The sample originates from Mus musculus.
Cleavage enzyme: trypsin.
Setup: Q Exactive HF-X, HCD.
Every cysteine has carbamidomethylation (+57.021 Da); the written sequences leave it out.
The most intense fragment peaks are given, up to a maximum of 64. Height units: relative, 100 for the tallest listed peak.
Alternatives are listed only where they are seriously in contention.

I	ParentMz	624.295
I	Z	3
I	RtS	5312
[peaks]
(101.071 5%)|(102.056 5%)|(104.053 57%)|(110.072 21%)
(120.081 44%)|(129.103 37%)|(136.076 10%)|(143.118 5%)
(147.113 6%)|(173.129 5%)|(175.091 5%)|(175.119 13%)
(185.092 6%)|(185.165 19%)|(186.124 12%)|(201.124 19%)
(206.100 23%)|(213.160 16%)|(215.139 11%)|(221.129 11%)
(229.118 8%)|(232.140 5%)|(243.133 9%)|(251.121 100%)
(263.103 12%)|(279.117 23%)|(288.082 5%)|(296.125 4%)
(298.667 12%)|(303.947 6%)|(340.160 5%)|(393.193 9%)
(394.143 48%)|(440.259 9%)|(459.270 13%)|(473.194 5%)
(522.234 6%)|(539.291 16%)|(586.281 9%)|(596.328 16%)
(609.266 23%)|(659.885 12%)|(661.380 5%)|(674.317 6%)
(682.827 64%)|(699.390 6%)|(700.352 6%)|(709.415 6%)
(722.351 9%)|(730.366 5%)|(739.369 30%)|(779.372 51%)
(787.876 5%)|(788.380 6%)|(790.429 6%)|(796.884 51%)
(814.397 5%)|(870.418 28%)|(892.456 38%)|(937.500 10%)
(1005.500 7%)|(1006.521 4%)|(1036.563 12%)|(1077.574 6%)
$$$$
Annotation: 175.119 y1 +R; 393.193 y3 +MS; 522.234 y4 +E; 609.266 y5 +S; 722.351 y6 +L; 779.372 y7 +G; 892.456 y8 +L; 1077.574 y10 +GK; 539.291 y10^2+; 682.827 y13^2+ +N[+0.9840]GD; 739.369 y14^2+ +L; 796.884 y15^2+ +D; 870.418 y16^2+ +F; 279.117 b2 +MF; 394.143 b3 +D; 674.317 y13-NH3^2+; 730.366 y14-H2O^2+; 787.876 y15-H2O^2+; 251.121 a2; 173.129 internal-LS-CO; 186.124 internal-GK; 201.124 internal-LS; 229.118 internal-DL; 263.103 internal-FD; 288.082 internal-N[+0.9840]GD; 102.056 imm. E; 104.053 imm. M; 120.081 imm. F; 788.380 y15-H2O^2+ iso1
Proposed peptide: MFDLN[+0.9840]GDGKLGLSEMSR
Posterior probability: 95%
Mods: deamidation on N5
Monoisotopic mass: 1869.8601 Da
Explained intensity: 67%
Bond coverage: 12 of 16
Taxon: Mus musculus
Neutral mass: 1869.863 Da
Residues whose order the peaks leave open: N5-D7, G8-K9, M15-S16